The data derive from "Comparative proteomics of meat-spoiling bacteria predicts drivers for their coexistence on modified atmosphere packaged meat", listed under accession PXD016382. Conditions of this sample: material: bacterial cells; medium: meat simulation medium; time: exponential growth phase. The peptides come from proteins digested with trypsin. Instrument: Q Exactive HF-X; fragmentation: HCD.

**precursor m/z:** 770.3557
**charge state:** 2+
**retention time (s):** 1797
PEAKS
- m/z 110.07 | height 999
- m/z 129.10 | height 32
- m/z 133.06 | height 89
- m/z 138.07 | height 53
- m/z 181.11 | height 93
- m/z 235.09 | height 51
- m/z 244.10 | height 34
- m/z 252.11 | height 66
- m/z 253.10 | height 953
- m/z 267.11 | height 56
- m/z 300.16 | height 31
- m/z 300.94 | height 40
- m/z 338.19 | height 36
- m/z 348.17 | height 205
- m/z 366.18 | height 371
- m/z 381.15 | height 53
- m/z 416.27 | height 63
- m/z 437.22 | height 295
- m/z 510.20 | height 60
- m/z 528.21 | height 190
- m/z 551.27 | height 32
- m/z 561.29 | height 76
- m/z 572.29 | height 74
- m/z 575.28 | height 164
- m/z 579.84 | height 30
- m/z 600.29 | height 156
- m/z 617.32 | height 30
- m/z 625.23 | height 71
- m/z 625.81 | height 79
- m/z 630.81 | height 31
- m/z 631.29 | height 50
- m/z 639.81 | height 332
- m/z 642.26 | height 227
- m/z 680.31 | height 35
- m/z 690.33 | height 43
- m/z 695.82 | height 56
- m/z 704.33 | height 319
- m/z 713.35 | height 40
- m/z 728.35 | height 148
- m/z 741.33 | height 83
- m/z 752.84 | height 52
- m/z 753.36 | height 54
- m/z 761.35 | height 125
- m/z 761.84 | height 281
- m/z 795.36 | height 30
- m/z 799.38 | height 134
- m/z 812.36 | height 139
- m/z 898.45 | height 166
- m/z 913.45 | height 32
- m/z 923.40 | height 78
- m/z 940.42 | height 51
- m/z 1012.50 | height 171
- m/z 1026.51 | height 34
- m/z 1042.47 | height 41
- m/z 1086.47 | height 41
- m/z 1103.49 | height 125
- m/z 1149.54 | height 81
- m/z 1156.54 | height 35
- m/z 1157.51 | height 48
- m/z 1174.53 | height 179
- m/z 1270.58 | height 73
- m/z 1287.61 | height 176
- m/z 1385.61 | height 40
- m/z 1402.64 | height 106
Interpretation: HDIAYQAVNHEEN - 99%
Modifications: none; Calculated mass: 1538.6750 Da; Mass error: +14.2 ppm; Intensity explained: 87%; Neutral mass: 1538.697 Da; Residues the ladder does not order: none
Explained peaks: immonium H = 110.07; y1 = 133.06; b2-H2O = 235.09; y2-H2O = 244.10; internal NH = 252.11; b2 = 253.10; internal HE = 267.11; internal DIA = 300.16; a3 = 338.19; b3-H2O = 348.17; b3 = 366.18; internal NHE = 381.15; b4 = 437.22; y4-H2O = 510.20; y4 = 528.21; a5 = 572.29; b10++ = 575.28; b5 = 600.29; y5-NH3 = 625.23; b11-NH3++ = 631.29; b11++ = 639.81; y5 = 642.26; b12++ = 704.33; b6 = 728.35; y6 = 741.33; parent-H2O++ = 761.35; parent-NH3++ = 761.84; b7 = 799.38; y7 = 812.36; b8 = 898.45; y8-NH3 = 923.40; y8 = 940.42; b9 = 1012.50; y9-NH3 = 1086.47; y9 = 1103.49; y10-NH3 = 1157.51; y10 = 1174.53; y11-NH3 = 1270.58; y11 = 1287.61; y12-NH3 = 1385.61; y12 = 1402.64